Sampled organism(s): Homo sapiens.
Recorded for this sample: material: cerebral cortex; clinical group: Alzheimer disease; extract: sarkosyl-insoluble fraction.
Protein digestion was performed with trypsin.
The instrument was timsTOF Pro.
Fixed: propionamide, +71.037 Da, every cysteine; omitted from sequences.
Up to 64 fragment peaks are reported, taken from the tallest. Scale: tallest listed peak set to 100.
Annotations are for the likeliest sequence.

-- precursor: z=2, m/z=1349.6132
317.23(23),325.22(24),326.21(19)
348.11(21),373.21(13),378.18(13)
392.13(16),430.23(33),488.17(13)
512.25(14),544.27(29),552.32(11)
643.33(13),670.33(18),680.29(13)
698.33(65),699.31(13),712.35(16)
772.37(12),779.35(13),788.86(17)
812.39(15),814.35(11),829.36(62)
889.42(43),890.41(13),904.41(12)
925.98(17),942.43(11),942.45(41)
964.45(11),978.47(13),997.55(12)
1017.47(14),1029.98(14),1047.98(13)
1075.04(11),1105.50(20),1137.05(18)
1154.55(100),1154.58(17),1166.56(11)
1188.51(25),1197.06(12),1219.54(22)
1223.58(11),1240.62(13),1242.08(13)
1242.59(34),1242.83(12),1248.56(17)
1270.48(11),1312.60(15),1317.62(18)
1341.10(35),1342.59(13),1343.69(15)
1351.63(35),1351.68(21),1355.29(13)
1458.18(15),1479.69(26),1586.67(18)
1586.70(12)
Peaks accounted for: 430.23 y4 | 488.17 b4 | 544.27 y5 | 643.33 y6 | 670.33 a6 | 698.33 b6 | 788.86 y14-17^2 | 829.36 b7 | 889.42 y8 | 942.45 b8 | 1017.47 y9 | 1105.50 b9 | 1154.55 y20^2 | 1219.54 b10 | 1341.10 prec-17^2 | 1479.69 y13
Peptide call: DTCPPLMLYNPTTYQMDVNPEGK - confident
Modifications: only the fixed ones
Calculated monoisotopic mass: 2697.2125 Da
Precursor error: -0.2 ppm
Bond coverage: 12 of 22
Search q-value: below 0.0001
From protein: Epidermal growth factor receptor (EGFR, P00533)
Precursor neutral mass: 2697.212 Da
Residues the ladder does not order: D1-C3, P5-L6, P11-Y14, M16-D17, P20-K23